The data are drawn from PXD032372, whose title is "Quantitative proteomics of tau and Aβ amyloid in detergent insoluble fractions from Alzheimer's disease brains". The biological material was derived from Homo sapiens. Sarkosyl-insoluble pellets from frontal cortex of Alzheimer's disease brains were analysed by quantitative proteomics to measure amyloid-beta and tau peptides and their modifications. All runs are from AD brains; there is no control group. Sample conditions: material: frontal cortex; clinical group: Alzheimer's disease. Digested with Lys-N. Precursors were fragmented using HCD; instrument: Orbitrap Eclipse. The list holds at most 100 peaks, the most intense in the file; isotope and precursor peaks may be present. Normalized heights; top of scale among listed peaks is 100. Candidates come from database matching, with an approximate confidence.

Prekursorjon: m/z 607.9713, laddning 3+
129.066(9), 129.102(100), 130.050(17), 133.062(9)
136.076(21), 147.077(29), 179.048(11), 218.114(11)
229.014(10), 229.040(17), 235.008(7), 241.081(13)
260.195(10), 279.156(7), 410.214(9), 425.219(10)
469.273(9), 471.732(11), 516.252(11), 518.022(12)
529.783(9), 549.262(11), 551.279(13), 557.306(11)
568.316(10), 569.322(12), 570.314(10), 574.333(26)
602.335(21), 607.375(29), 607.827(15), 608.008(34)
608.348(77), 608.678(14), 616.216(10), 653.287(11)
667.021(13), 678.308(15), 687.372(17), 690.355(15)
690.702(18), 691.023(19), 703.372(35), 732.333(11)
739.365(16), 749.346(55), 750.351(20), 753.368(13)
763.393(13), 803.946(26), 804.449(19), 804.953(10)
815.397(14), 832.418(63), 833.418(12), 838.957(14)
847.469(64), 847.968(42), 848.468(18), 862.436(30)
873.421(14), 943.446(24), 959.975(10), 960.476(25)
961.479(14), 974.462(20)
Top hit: KEQYEALQEETRVAQ (very high, 99%)
Mods: none
Calculated mass: 1820.8905 Da
Precursor mass error: +0.9 ppm
Intensity explained: 37%
Bond coverage: 10 of 14
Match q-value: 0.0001
Taxon: Homo sapiens
Measured neutral mass: 1820.892 Da
Marked peaks: 147.077: y1 | 218.114: y2 | 574.333: y5 | 703.372: y6 | 832.418: y7 | 960.476: y8 | 549.262: b4 | 678.308: b5 | 749.346: b6 | 862.436: b7 | 753.368: b12++ | 129.066: y1-H2O | 130.050: y1-NH3 | 557.306: y5-NH3 | 279.156: y5-NH3++ | 815.397: y7-NH3 | 943.446: y8-NH3 | 471.732: y8-H2O++ | 732.333: b6-NH3 | 136.076: imm(Y) | 750.351: b6 13C | 833.418: y7 13C | 961.479: y8 13C